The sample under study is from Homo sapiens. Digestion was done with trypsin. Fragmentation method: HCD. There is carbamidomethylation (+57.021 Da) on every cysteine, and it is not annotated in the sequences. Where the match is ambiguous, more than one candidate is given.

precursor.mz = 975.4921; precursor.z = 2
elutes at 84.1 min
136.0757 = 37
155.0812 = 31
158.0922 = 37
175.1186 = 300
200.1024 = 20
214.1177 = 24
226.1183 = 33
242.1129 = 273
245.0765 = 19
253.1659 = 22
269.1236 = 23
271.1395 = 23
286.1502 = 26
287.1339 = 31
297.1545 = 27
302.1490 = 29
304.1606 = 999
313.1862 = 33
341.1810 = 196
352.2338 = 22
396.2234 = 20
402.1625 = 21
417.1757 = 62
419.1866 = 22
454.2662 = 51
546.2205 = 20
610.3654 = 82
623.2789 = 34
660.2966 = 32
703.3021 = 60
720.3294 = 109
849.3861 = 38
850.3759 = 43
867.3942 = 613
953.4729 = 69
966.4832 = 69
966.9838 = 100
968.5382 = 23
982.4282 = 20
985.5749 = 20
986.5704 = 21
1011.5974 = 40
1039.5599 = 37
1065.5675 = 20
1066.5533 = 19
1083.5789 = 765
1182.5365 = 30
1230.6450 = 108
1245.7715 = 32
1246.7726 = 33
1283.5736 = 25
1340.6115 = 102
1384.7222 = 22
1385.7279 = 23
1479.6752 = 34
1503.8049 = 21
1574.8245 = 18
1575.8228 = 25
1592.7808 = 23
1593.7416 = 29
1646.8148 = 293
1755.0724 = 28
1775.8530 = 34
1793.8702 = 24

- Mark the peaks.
  155.0812 = internal PG; 158.0922 = y1-NH3; 175.1186 = y1; 214.1177 = a2; 242.1129 = b2; 245.0765 = internal DE; 286.1502 = y2-H2O; 287.1339 = y2-NH3; 302.1490 = internal FPG; 304.1606 = y2; 313.1862 = a3; 341.1810 = b3; 402.1625 = y3-NH3; 417.1757 = internal DFPG; 419.1866 = y3; 454.2662 = b4; 546.2205 = internal PGFDE; 610.3654 = b5; 623.2789 = y5; 703.3021 = y6-NH3; 720.3294 = y6; 849.3861 = y7-H2O; 850.3759 = y7-NH3; 867.3942 = y7; 966.4832 = parent-H2O 2+; 966.9838 = parent-NH3 2+; 968.5382 = b9; 982.4282 = y8; 1065.5675 = b10-H2O; 1066.5533 = b10-NH3; 1083.5789 = b10; 1182.5365 = y10; 1230.6450 = b11; 1283.5736 = y11; 1340.6115 = y12; 1384.7222 = b13; 1385.7279 = b13 13C; 1479.6752 = y13-NH3; 1592.7808 = y14-NH3; 1646.8148 = b15; 1775.8530 = b16

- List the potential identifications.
  (ac)-AQVLRGTVTDFPGFDER, 99%

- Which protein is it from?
  Annexin A5 (ANXA5, P08758), residues 2 to 18.

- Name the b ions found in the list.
  b2, b3, b4, b5, b9, b10, b11, b13, b15 and b16.

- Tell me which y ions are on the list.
  y1, y2, y3, y5, y6, y7, y8, y10, y11 and y12.